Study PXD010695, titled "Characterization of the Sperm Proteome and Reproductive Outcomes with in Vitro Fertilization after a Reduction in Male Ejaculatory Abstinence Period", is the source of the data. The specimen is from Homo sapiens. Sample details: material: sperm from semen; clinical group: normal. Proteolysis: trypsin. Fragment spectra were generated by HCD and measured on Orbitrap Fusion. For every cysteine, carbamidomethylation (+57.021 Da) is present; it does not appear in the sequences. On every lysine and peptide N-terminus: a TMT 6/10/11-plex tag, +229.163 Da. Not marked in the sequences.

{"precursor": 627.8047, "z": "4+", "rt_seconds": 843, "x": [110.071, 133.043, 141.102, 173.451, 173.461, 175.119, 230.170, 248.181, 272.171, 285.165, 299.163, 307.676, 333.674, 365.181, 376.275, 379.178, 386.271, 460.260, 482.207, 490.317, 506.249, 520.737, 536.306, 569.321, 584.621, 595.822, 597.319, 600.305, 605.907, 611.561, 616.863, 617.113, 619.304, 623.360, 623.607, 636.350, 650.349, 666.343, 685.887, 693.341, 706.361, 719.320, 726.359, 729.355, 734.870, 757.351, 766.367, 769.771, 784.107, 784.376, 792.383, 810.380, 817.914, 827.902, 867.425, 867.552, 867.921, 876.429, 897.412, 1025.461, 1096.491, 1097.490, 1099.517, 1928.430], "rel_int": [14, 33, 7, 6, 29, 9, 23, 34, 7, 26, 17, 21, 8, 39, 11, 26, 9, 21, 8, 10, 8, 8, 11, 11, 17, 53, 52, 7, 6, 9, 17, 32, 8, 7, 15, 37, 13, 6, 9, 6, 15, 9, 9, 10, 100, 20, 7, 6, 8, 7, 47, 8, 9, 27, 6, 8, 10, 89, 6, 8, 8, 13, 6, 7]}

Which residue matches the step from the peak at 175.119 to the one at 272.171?
Difference 97.052, in line with proline (P) (residue mass 97.053).

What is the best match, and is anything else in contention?
1. ETHCPADGPEQCELVQRPR - high, 99%

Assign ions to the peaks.
imm(H) 110.07
imm(C(cam)) 133.04
y1 175.12
tag ion 230.17
y2 272.17
internal QR 285.17
b3 2+ 299.16
b4 2+ 379.18
b2 460.26
b7 2+ 520.74
a3 569.32
y15 3+ 584.62
b3 597.32
y11 2+ 706.36
y12-NH3 2+ 726.36
a4 729.36
y12 2+ 734.87
b4 757.35
y13 2+ 792.38
y14 2+ 827.90
y15-H2O 2+ 867.43
y15-NH3 2+ 867.92
y15 2+ 876.43
b8 1097.49